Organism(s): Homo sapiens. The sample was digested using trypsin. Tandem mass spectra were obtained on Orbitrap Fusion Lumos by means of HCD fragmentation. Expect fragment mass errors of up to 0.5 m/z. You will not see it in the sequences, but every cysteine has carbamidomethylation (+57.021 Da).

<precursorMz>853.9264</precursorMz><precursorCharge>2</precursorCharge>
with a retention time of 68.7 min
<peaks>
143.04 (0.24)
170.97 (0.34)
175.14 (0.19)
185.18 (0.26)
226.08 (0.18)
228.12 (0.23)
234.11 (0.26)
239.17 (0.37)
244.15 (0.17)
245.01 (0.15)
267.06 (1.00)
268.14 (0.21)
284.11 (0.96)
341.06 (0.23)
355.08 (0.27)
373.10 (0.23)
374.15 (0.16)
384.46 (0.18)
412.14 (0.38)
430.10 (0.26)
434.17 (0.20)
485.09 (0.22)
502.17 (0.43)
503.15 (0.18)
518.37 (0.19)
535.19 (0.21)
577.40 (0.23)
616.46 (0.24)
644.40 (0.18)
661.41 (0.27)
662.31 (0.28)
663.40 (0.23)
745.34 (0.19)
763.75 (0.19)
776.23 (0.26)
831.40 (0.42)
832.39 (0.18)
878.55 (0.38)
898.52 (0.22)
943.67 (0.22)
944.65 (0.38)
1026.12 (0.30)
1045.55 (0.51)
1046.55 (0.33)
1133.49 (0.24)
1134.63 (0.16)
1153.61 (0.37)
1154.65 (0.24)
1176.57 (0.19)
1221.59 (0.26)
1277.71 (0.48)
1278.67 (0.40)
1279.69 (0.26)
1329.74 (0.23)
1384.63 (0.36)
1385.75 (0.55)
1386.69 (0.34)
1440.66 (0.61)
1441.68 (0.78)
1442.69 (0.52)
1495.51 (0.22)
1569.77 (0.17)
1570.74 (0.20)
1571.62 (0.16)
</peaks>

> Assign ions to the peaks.
175.14 is y1 | 239.17 is a2 | 267.06 is b2 | 412.14 is b3-H2O | 430.10 is b3 | 644.40 is b5-H2O or y5-NH3 | 661.41 is y5 | 662.31 is b5 | 745.34 is b6-H2O | 831.40 is y7 | 832.39 is y7 isotope | 944.65 is y8 | 1045.55 is y9 | 1176.57 is y10 | 1277.71 is y11 | 1278.67 is y11 isotope | 1440.66 is y12 | 1569.77 is y13 | 1570.74 is y13 isotope

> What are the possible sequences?
HEYTMTLGLPEFIR
Match confidence: 0.90
Other candidates: -

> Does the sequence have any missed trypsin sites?
Count: 0.

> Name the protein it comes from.
Nebulin-related-anchoring protein (NRAP, Q86VF7), residues 1246 to 1259.

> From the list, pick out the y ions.
y1, y5, y7, y8, y9, y10, y11, y12 and y13.